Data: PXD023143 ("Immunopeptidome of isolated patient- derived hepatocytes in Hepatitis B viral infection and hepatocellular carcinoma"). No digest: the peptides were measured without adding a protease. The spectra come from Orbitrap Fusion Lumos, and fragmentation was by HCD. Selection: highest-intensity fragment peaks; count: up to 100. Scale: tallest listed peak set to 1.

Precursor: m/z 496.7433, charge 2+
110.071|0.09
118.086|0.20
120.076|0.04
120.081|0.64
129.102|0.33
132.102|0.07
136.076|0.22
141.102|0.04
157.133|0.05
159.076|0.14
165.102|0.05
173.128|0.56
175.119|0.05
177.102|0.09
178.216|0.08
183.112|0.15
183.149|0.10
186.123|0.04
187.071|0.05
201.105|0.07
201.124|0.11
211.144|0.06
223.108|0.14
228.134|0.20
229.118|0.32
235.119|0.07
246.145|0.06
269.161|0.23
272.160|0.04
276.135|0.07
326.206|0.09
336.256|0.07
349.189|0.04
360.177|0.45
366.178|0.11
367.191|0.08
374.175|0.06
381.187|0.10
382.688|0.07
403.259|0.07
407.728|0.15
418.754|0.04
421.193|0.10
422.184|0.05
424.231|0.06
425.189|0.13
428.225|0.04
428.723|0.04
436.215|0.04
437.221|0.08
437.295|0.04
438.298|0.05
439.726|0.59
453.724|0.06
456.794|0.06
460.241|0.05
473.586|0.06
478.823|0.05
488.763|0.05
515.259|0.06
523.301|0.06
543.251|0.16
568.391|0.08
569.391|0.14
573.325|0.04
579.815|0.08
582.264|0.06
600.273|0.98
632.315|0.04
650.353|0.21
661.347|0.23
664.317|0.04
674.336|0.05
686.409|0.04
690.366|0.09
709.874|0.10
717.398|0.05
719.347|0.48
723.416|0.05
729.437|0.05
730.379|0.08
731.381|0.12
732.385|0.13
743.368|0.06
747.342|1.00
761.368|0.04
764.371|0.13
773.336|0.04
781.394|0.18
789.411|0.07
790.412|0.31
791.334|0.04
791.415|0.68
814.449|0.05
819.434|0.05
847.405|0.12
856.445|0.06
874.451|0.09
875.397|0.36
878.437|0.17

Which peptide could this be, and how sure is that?
1. DAREAGFQV (secure)

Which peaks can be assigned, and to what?
747.342 b7, 600.273 b6, 120.081 Imm-F, 719.347 a7, 875.397 b8, 229.118 y2-NH3, 228.134 y2-H2O, 118.086 y1, 543.251 b5, 159.076 a2, 847.405 a8, 276.135 int AGF, 515.259 a5, 246.145 y2, 374.175 b7 2+, 582.264 b6-H2O, 187.071 b2, 428.225 int AREA

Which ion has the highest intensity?
The peak at m/z 747.342 is the ion b7, which here means the first 7 residues (DAREAGF), charge 1+.

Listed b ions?
b2, b5, b6, b7 and b8.

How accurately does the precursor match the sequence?
The mass error is -0.3 ppm, as the calculated m/z is 496.7434.

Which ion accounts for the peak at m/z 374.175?
m/z 374.175 represents b7 2+, namely the first 7 residues (DAREAGF), charge 2+.